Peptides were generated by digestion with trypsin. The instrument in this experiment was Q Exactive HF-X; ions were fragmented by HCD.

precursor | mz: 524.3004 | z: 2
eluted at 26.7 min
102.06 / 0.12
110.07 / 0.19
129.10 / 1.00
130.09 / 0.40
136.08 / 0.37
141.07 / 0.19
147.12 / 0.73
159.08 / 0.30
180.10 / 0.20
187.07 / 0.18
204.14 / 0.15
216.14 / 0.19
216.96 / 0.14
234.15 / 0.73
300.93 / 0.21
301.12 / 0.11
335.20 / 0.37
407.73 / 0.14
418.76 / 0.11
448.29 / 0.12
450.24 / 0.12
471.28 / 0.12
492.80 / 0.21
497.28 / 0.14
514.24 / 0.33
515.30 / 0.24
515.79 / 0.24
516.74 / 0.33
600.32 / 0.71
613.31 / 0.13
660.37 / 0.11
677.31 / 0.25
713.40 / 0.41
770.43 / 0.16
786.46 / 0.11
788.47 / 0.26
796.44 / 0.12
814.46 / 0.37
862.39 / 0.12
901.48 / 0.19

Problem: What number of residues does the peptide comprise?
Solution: Peptide length = 9 residues.

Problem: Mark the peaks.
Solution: y1+ +K = 147.12, y2+ +S = 234.15, y3+ +T = 335.20, y4+ +I = 448.29, b4+ = 471.28, b5+ +E = 600.32, b6+ +I = 713.40, b7+ +T = 814.46, b7++ = 407.73, b8+ +S = 901.48, y1-H2O+ = 129.10, y1-NH3+ = 130.09, y2-H2O+ = 216.14, b7-H2O+ = 796.44, a7+ = 786.46, precursor-H2O++ = 515.30, precursor-NH3++ = 515.79, imm(E) = 102.06

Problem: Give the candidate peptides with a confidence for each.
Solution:
1. RSINEITSK | 99%
Probably co-isolated: GENAYGYM[+15.9949]K (2+, m/z 524.73): b2+ = 187.07, b3+ = 301.12, y4+ = 514.24, y5+ = 677.31, y7+ = 862.39